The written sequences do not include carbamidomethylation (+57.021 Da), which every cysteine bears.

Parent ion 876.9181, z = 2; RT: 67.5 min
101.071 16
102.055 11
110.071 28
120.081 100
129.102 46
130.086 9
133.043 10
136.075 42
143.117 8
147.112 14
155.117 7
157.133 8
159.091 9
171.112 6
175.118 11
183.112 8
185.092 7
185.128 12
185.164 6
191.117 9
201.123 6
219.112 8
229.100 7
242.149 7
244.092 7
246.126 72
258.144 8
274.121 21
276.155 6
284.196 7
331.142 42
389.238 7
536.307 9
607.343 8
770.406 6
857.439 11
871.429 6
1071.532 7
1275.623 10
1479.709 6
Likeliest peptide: CLGFGFDVSYAFLEK
Assignment confidence: 0.99
Other contenders: none in contention
Mods: only the fixed ones; Molecular formula: C83H117N17O23S; Calculated monoisotopic mass: 1751.8229 Da; Bonds covered: 11 of 14; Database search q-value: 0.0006; Precursor neutral mass: 1751.822 Da; Termini: one end was not made by the enzyme; Order taken from the database: C1-L2, G5-F6, D7-V8
Matched peaks: 147.112 (y1), 276.155 (y2), 389.238 (y3), 536.307 (y4), 607.343 (y5), 770.406 (y6), 857.439 (y7), 1071.532 (y9), 1275.623 (y11), 1479.709 (y13), 274.121 (b2), 331.142 (b3), 129.102 (y1-H2O), 130.086 (y1-NH3), 258.144 (y2-H2O), 133.043 (a1), 246.126 (a2), 143.117 (int(LG-CO)), 171.112 (int(LG)), 191.117 (int(AF-CO)), 219.112 (int(AF)), 102.055 (E immonium), 120.081 (F immonium), 136.075 (Y immonium)

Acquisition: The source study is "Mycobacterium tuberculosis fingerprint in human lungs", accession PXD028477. The study's record names Homo sapiens and Mycobacterium tuberculosis H37Rv. Proteins were digested with trypsin. What were the spectra measured on? Q Exactive HF-X.